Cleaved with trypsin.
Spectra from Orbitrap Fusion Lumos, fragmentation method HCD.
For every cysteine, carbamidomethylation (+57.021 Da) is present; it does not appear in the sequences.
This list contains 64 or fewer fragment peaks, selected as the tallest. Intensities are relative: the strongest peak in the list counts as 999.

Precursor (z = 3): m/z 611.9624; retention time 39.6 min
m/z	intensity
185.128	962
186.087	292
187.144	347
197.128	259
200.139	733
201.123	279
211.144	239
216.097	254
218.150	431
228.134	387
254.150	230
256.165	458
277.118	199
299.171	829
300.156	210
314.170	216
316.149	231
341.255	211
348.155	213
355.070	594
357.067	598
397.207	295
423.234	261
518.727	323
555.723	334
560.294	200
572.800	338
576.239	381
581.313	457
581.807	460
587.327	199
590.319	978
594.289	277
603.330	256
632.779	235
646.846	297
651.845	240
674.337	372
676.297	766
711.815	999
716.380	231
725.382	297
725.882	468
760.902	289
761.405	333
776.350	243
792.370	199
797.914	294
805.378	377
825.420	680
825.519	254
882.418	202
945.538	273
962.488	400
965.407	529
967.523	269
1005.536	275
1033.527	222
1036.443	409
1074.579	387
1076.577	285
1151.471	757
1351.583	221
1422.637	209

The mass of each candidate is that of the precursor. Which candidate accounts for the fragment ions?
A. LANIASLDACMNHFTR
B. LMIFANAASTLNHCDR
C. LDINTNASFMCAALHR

Candidate A, LANIASLDACMNHFTR.

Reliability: high, 99%
Peak labels: y3 = 423.234, y4 = 560.294, y5 = 674.337, y6 = 805.378, y7 = 965.407, y8 = 1036.443, y8^2+ = 518.727, y9 = 1151.471, y9^2+ = 576.239, y10^2+ = 632.779, y11 = 1351.583, y11^2+ = 676.297, y12^2+ = 711.815, b2 = 185.128, b3 = 299.171, internal-LDA = 300.156, internal-SLD = 316.149